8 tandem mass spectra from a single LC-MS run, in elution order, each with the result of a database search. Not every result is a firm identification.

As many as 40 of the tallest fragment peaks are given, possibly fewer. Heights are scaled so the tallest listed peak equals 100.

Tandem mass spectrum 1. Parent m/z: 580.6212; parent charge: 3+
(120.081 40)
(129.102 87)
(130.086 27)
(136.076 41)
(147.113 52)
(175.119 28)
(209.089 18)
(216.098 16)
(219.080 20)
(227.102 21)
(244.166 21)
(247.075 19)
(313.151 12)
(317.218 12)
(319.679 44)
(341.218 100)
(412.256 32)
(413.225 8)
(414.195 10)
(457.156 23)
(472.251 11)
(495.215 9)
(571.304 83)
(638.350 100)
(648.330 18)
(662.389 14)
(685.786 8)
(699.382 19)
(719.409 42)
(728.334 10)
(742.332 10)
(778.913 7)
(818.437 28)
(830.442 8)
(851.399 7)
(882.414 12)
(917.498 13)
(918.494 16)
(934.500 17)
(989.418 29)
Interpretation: FKQEPEDDLPEAPPK, probable
Mods: none
Cleavages seen: 6 of 14
Assignments: 120.08 imm. F, 129.10 y1-H2O, 130.09 y1-NH3, 147.11 y1, 227.10 internal EP, 244.17 y2, 319.68 y6(2+), 341.22 y3, 412.26 y4, 457.16 internal PEDD, 495.22 b8(2+), 638.35 y6, 989.42 b8

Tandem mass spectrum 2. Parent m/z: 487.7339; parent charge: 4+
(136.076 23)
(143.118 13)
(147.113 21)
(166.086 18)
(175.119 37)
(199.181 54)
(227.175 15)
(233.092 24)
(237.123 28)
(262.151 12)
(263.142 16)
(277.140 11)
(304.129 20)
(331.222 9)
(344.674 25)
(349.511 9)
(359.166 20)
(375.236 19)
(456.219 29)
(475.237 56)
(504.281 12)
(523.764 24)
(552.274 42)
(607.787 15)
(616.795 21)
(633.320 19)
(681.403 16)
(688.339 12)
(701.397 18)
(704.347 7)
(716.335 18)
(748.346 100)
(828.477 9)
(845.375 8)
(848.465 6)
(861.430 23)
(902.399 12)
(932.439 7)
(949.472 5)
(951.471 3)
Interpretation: SDRPPYEGPPMFGGERR, confident
Mods: none
Cleavages seen: 9 of 16
Assignments: 136.08 imm. Y, 175.12 y1, 277.14 b5(2+), 331.22 y2, 349.51 y9(3+), 359.17 b3, 456.22 b4, 475.24 y8(2+), 523.76 y9(2+), 552.27 y10(2+), 607.79 y11-H2O(2+), 616.80 y11(2+), 688.34 a6, 704.35 y6-NH3, 716.34 b6, 845.38 b7, 902.40 b8, 932.44 y8-NH3, 949.47 y8

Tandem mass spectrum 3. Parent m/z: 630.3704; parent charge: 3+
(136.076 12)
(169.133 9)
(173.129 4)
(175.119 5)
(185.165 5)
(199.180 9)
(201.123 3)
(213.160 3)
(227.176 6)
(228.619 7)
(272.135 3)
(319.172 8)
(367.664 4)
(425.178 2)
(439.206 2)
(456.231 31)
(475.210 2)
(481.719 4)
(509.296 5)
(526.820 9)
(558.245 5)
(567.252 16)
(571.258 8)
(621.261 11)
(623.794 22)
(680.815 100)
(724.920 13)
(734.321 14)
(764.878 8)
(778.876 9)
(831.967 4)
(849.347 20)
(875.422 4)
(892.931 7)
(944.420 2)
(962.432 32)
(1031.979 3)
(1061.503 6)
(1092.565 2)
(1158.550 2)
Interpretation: LIVDPALDPALRRPSQK, possible
Assignments: 199.18 a2, 227.18 b2, 526.82 y9(2+), 724.92 y13(2+), 831.97 y15(2+)
Further peaks fit a co-eluting peptide: RDSFDDRGPSLNPVLDYDHGSR/4 at m/z 630.30, with 175.12 y1, 272.14 b2, 319.17 y3, 456.23 y4, 571.26 y5, 621.26 b5, 734.32 y6, 849.35 y7, 962.43 y8, 1061.50 y9, 1158.55 y10

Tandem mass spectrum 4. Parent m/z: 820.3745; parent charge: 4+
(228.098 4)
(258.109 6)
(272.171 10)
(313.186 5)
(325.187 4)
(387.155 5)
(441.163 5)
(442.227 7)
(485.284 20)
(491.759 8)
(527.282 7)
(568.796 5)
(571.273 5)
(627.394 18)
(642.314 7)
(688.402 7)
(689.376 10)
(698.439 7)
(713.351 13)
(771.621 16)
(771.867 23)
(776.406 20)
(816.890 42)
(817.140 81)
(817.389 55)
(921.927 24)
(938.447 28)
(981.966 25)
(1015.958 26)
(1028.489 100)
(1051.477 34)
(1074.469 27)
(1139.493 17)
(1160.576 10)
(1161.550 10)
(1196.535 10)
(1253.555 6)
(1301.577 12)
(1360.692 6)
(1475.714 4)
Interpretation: ALQEEAASSADDQSGGANTDSLDESMAPNKIR, probable
Mods: none
Cleavages seen: 13 of 31
Assignments: 313.19 b3, 442.23 b4, 571.27 b5, 627.39 y5, 642.31 b6, 698.44 y6, 713.35 b7, 938.45 y18(2+), 981.97 y19(2+), 1160.58 y10, 1196.54 y23(2+), 1360.69 y12, 1475.71 y13

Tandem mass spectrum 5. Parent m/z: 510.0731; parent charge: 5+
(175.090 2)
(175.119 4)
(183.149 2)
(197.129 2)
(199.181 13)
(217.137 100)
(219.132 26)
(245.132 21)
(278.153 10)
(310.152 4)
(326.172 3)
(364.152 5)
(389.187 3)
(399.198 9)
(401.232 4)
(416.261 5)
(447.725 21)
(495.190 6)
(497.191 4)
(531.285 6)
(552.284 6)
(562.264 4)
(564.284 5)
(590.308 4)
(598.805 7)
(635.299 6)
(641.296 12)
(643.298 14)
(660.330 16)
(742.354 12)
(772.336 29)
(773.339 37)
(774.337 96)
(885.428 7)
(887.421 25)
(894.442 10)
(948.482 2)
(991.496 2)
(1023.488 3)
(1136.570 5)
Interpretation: LLTAHELPLDAHVLEPHEDLQR, probable
Mods: none
Cleavages seen: 9 of 21
Assignments: 175.12 y1, 199.18 a2, 310.15 internal TAH, 326.17 internal PLD, 399.20 y6(2+), 416.26 y3, 447.73 y7(2+), 531.29 y4, 590.31 y15(3+), 643.30 y5-NH3, 660.33 y5, 894.44 y7, 1023.49 y8, 1136.57 y9

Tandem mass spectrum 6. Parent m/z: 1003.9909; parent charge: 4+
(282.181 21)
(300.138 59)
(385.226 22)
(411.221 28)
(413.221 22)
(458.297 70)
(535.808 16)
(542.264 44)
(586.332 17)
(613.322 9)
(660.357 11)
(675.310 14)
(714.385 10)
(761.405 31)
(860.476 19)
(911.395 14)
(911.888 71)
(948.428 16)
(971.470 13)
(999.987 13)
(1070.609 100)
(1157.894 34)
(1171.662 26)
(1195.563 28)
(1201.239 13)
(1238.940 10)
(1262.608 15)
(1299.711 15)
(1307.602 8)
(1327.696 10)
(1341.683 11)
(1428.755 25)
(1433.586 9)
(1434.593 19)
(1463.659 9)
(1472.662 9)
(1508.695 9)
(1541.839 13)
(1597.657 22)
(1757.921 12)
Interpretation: MPAIEPNPENTHSTTDLVNGHSEIEQTPLVTSDPTLK, probable
Mods: none
Cleavages seen: 14 of 36
Assignments: 282.18 internal PAI, 300.14 b3, 385.23 a4, 411.22 internal PAIE, 413.22 b4, 458.30 y4, 535.81 y10(2+), 542.26 b5, 586.33 y11(2+), 613.32 internal PLVTSD, 660.36 y6, 761.41 y7, 860.48 y8, 1070.61 y10, 1157.89 y32(3+), 1171.66 y11, 1299.71 y12, 1341.68 y25(2+), 1428.76 y13, 1463.66 b27-NH3(2+), 1541.84 y14, 1757.92 y16

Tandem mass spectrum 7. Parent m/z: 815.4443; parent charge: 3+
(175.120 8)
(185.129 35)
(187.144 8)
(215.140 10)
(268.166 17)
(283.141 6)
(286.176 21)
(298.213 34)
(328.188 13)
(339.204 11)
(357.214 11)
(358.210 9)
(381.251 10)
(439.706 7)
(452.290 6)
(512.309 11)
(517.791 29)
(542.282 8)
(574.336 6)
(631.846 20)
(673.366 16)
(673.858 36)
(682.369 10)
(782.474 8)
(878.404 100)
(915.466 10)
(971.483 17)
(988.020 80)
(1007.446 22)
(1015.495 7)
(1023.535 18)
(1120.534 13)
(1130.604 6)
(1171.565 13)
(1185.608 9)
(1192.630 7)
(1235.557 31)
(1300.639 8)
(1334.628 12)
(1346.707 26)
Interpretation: ALTLAPGLSPARPLFGSDFEKEK, possible
Assignments: 185.13 b2, 268.17 b3-H2O, 286.18 b3, 339.20 internal LAPG, 358.21 internal PLF, 381.25 b4-H2O, 452.29 b5-H2O, 988.02 y18(2+), 1023.54 y19(2+), 1130.60 y21(2+)
Further peaks fit a co-eluting peptide: AILVDLEPGTM[Oxidation]DSVR/2 at m/z 816.42, with 175.12 y1, 298.21 b3, 512.31 b5, 878.40 y8, 1007.45 y9, 1120.53 y10, 1235.56 y11, 1334.63 y12

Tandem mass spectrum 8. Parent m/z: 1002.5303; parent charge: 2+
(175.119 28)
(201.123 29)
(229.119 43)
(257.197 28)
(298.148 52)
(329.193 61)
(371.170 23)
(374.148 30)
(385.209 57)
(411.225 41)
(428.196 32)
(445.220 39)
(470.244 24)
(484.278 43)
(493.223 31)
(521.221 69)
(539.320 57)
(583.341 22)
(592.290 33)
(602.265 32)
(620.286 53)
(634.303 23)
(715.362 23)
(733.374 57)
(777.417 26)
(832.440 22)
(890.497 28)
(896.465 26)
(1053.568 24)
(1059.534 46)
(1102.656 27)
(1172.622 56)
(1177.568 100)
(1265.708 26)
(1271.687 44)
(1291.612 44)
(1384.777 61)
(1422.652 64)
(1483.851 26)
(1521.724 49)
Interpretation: GMGGAFVLVLYDEIKKYT, confident
Mods: none
Cleavages seen: 9 of 17
Assignments: 257.20 internal KK, 374.15 b5, 411.23 y3, 493.22 a6, 521.22 b6, 539.32 y4, 592.29 a7, 620.29 b7, 715.36 b8-H2O, 733.37 b8, 832.44 b9, 896.47 y7, 1059.53 y8, 1172.62 y9, 1271.69 y10, 1384.78 y11, 1483.85 y12

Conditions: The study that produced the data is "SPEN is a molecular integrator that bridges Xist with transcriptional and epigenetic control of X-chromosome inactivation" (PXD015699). Sample from Mus musculus. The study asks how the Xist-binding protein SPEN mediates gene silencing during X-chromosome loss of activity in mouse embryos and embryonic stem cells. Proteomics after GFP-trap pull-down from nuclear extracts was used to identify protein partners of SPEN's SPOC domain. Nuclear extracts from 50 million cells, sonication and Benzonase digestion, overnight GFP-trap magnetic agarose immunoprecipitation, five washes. Experimental condition: material: nuclear extract; extract: GFP-trap immunoprecipitate. The protein sample was treated with trypsin for digestion. Fragmentation was carried out by HCD, with Q Exactive HF-X as the instrument.